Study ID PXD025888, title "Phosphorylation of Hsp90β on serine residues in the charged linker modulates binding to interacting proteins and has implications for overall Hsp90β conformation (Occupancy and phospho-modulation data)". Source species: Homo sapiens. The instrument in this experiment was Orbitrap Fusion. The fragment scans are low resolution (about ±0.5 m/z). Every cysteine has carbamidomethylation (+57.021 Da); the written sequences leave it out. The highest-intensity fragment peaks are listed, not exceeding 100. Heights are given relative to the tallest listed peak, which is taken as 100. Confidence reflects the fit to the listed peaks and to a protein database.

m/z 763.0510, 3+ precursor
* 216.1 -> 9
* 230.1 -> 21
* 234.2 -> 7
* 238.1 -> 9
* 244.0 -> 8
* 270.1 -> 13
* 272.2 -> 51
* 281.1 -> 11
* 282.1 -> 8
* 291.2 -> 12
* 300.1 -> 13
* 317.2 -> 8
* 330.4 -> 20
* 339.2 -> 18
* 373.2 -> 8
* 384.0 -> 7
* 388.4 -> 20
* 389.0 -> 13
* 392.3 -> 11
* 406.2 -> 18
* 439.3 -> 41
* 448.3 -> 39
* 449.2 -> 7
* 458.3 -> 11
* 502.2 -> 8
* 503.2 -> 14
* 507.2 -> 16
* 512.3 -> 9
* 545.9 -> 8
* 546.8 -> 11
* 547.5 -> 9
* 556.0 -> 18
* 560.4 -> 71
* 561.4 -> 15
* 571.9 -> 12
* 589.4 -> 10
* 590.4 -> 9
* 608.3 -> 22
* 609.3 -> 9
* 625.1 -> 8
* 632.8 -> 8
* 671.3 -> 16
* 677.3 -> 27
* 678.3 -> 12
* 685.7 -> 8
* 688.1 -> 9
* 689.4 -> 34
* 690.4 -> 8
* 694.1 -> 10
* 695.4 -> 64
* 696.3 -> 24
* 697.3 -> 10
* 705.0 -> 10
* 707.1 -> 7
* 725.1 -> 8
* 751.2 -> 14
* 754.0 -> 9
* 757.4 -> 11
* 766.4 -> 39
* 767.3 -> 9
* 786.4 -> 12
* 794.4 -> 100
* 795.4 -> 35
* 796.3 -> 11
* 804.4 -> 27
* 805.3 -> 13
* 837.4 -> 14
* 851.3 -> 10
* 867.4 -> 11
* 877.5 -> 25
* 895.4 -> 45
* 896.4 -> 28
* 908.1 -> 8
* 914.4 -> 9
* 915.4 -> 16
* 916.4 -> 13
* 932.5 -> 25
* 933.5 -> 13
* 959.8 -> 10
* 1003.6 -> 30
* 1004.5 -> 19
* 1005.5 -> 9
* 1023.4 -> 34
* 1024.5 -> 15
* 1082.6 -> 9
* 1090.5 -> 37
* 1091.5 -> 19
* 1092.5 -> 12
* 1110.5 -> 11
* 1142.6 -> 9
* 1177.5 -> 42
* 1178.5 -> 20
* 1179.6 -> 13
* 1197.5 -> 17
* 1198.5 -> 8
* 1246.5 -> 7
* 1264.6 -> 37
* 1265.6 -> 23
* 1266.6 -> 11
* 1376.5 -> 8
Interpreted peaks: 291.2 y(2)+ | 392.3 y(3)+ | 560.4 y(5)+ | 689.4 y(6)+ | 804.4 y(7)+ | 932.5 y(8)+ | 1003.6 y(9)+ | 502.2 y(9)++ | 1090.5 y(10)+ | 545.9 y(10)++ | 1177.5 y(11)+ | 589.4 y(11)++ | 1264.6 y(12)+ | 632.8 y(12)++ | 281.1 b(2)+ | 507.2 b(4)+ | 608.3 b(5)+ | 695.4 b(6)+ | 794.4 b(7)+ | 895.4 b(8)+ | 448.3 b(8)++ | 1023.4 b(9)+ | 512.3 b(9)++ | 1110.5 b(10)+ | 556.0 b(10)++ | 1197.5 b(11)+ | 914.4 y(8)-H2O+ | 915.4 y(8)-NH3+ | 1246.5 y(12)-H2O+ | 677.3 b(6)-H2O+ | 546.8 b(10)-H2O++ | 766.4 a(7)+ | 867.4 a(8)+ | 561.4 y(5)+ M+1 | 609.3 b(5)+ M+1 | 690.4 y(6)+ M+1 | 696.3 b(6)+ M+1 | 795.4 b(7)+ M+1 | 805.3 y(7)+ M+1 | 896.4 b(8)+ M+1 | 933.5 y(8)+ M+1 | 1004.5 y(9)+ M+1 | 1024.5 b(9)+ M+1 | 1091.5 y(10)+ M+1 | 1178.5 y(11)+ M+1 | 1198.5 b(11)+ M+1 | 1265.6 y(12)+ M+1
Assignment: R[Label:13C(6)15N(4)]NPETSVTQSSSAQDEPATK[Label:13C(6)15N(2)]K[Label:13C(6)15N(2)]
Estimated probability: 99%
Mods: a heavy SILAC label on R1, a heavy SILAC label on K20 and a heavy SILAC label on K21
Theoretical neutral mass: 2286.1298 Da
Precursor mass error: +0.6 ppm
Organism: Homo sapiens
Measured neutral mass: 2286.131 Da